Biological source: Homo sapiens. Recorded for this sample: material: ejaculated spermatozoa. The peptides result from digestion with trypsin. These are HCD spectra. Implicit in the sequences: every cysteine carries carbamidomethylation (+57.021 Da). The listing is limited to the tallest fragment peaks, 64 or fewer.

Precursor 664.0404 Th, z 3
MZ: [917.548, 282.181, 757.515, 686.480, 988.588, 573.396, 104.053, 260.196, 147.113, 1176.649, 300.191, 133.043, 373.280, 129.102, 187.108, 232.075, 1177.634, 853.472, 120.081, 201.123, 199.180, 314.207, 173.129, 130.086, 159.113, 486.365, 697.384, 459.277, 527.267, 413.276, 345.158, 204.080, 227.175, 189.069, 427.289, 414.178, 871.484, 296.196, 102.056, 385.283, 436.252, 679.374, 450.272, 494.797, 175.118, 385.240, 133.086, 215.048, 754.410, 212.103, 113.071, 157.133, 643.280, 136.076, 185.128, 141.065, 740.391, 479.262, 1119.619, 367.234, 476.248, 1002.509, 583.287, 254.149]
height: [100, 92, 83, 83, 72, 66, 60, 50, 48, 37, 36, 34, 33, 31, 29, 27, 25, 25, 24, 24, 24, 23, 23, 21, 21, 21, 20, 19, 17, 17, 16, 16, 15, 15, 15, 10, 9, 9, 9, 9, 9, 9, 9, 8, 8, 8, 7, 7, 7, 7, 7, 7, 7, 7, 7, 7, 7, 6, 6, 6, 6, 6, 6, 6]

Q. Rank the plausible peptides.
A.
  VSIIGTGSVGMACAISILLK (0.99)

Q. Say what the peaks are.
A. 147.113 y1, 260.196 y2, 373.280 y3, 486.365 y4, 573.396 y5, 686.480 y6, 757.515 y7, 917.548 y8, 459.277 y8^2, 988.588 y9, 494.797 y9^2, 1119.619 y10, 1176.649 y11, 187.108 b2, 300.191 b3, 413.276 b4, 871.484 b10, 129.102 y1-18, 130.086 y1-17, 450.272 y8-18^2, 282.181 b3-18, 697.384 b8-18, 853.472 b10-18, 159.113 a2, 385.283 a4, 157.133 int AI-28, 173.129 int SI-28, 185.128 int AI, 189.069 int GM, 199.180 int II-28, 201.123 int SI, 204.080 int AC-28, 227.175 int II, 232.075 int AC, 296.196 int SII-18, 314.207 int SII, 345.158 int CAI, 427.289 int ISIL, 104.053 immonium M, 133.043 immonium C(cam)

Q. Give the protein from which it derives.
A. L-lactate dehydrogenase A-like 6B (LDHAL6B, Q9BYZ2), residues 72 to 91.

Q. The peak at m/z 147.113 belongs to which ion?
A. The peak at m/z 147.113 belongs to y1, i.e. the last residue (K), charge 1+.

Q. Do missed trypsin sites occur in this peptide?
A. No missed sites.

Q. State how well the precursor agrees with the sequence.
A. The mass error is -0.4 ppm, as the calculated m/z is 664.0407.